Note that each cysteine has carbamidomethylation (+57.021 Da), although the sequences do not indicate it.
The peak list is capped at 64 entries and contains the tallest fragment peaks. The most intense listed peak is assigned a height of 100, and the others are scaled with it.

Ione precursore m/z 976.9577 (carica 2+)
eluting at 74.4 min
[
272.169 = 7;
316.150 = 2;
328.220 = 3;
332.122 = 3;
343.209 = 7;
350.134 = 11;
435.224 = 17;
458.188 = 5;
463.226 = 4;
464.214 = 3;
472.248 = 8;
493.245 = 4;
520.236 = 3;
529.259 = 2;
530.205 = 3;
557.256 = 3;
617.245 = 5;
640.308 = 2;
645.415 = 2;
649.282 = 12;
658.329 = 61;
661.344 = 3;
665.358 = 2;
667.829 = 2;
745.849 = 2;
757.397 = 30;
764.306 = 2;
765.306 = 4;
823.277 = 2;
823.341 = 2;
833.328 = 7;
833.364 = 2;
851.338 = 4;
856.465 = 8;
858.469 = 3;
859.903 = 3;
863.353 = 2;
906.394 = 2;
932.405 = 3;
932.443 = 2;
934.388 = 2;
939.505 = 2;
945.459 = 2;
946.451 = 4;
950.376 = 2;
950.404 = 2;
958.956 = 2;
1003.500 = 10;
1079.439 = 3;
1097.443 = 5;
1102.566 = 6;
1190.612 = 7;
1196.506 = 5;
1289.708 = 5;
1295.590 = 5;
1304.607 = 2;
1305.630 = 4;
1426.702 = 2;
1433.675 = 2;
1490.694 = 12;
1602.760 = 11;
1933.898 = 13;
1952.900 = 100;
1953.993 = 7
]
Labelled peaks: 272.169 (y2 +PR) | 343.209 (y3 +A) | 472.248 (y4 +E) | 658.329 (y5 +W) | 757.397 (y6 +V) | 856.465 (y7 +V) | 1003.500 (y8 +M[Oxidation]) | 1102.566 (y9 +V) | 1433.675 (y12 +EDS) | 1490.694 (y13 +G) | 745.849 (y13 2+) | 859.903 (y15 2+ +DI) | 350.134 (b3 +FSD) | 520.236 (b5 +IG) | 649.282 (b6 +E) | 764.306 (b7 +D) | 851.338 (b8 +S) | 950.404 (b9 +V) | 1097.443 (b10 +M[Oxidation]) | 1196.506 (b11 +V) | 1295.590 (b12 +V) | 939.505 (y8-CH4SO) | 493.245 (y8-H2O 2+) | 332.122 (b3-H2O) | 833.328 (b8-H2O) | 932.405 (b9-H2O) | 1079.439 (b10-H2O) | 823.341 (a8) | 1952.900 (prec) | 316.150 (int. SDI)
Top hit: FSDIGEDSVM[Oxidation]VVWEAPR, 0.99
Chemical formula: C86H129N21O29S; Precursor error: +1.2 ppm; Backbone bonds with an ion: 14 of 16; Residues the ladder does not order: F1-S2, P16-R17

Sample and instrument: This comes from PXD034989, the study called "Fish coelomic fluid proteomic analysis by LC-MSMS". Enzyme used for proteolysis: trypsin. Recorded on timsTOF Pro.